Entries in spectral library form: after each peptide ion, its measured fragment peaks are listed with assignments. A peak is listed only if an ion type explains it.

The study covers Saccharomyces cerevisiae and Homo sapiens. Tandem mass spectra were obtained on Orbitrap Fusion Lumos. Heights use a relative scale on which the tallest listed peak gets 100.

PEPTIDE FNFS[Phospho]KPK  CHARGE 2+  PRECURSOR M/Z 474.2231
120.081 = 100 imm(F)
129.103 = 20 y1-H2O
130.086 = 5 y1-NH3
147.113 = 8 y1
226.156 = 6 y2-H2O
234.125 = 6 a2
244.166 = 15 y2
245.093 = 10 b2-NH3
262.119 = 15 b2
351.701 = 7 y6-H3PO4²⁺
372.261 = 4 y3
425.237 = 14 p-H3PO4²⁺
441.283 = 8 y4-H3PO4
588.353 = 51 y5-H3PO4
686.274 = 3 b5-H2O
702.395 = 23 y6-H3PO4
ID confidence: 99%

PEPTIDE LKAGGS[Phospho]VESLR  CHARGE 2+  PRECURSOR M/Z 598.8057
175.120 = 8 y1
225.161 = 2 b2-NH3
242.187 = 22 b2
288.204 = 2 y2
295.215 = 3 b3-H2O
313.225 = 6 b3
375.237 = 5 y3
429.229 = 2 y9-H3PO4²⁺
493.277 = 27 y10-H3PO4²⁺
496.288 = 1 b6-H3PO4
504.280 = 4 y4
533.261 = 1 y10-H2O²⁺
542.267 = 15 y10²⁺
549.820 = 43 p-H3PO4²⁺
589.802 = 2 p-H2O²⁺
590.300 = 2 p-NH3²⁺
603.349 = 6 y5
672.369 = 2 y6-H3PO4
729.391 = 7 y7-H3PO4
786.413 = 27 y8-H3PO4
827.367 = 1 y7
857.450 = 100 y9-H3PO4
884.389 = 11 y8
955.427 = 36 y9
ID confidence: 99%

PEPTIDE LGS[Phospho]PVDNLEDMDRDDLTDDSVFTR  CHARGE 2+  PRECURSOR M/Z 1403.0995
175.119 = 4 y1
423.238 = 1 y3
609.338 = 14 y5
706.352 = 1 y6-H2O
720.344 = 2 y12²⁺
724.364 = 11 y6
843.379 = 5 y14²⁺
900.894 = 1 y15²⁺
940.437 = 2 y8
1021.949 = 1 y17²⁺
1053.525 = 8 y9
1070.474 = 3 y18-NH3²⁺
1078.978 = 11 y18²⁺
1136.500 = 2 y19²⁺
1136.995 = 3 y19²⁺ 13C
1168.551 = 5 y10
1225.539 = 2 y21-H2O²⁺
1234.552 = 13 y21²⁺
1235.053 = 22 y21²⁺ 13C
1269.065 = 3 y22-H3PO4²⁺
1354.115 = 44 p-H3PO4²⁺
1354.616 = 100 p-H3PO4²⁺ 13C
1394.597 = 3 p-NH3²⁺
1439.683 = 3 y12
1539.687 = 2 b14-H3PO4
1654.712 = 2 b15-H3PO4
1667.745 = 1 y14-H2O
1685.743 = 2 y14
1686.746 = 2 y14 13C
1983.870 = 3 b18-H3PO4
ID confidence: 99%